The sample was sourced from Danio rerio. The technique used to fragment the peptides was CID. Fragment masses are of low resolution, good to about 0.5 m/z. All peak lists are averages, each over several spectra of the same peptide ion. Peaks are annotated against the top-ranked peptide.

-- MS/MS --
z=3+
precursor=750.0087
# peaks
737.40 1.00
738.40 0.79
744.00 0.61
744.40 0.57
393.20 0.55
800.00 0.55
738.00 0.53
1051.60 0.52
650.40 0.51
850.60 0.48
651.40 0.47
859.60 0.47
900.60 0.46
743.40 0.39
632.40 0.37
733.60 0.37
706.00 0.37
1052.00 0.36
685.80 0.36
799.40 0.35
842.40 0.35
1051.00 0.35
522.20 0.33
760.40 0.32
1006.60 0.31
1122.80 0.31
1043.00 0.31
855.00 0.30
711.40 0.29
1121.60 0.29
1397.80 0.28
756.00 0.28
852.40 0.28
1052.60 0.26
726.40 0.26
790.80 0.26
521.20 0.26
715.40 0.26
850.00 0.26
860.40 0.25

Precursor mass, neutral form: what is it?
The m/z less the proton mass (1.00728), all multiplied by 3, is 2247.004 Da.

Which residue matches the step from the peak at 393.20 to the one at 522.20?
Measured gap 129.00 versus residue mass 129.04: a match to glutamate (E).

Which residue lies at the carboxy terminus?
Lysine, written K.

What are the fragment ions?
y6 = 738.40, parent-H2O 3+ = 744.00, y3 = 393.20, b17 2+ = 1051.60, y5 = 651.40, b7 = 859.60, b5 = 632.40, b13 2+ = 799.40, y4 = 522.20, b6 = 760.40, b8 = 1006.60, b14-H2O 2+ = 855.00, b9 = 1121.60, b11 = 1397.80, b12 2+ = 756.00, b13-H2O 2+ = 790.80, b7 iso1 = 860.40

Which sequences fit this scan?
1. IQENFQVFDFELSEEDMK [very strong]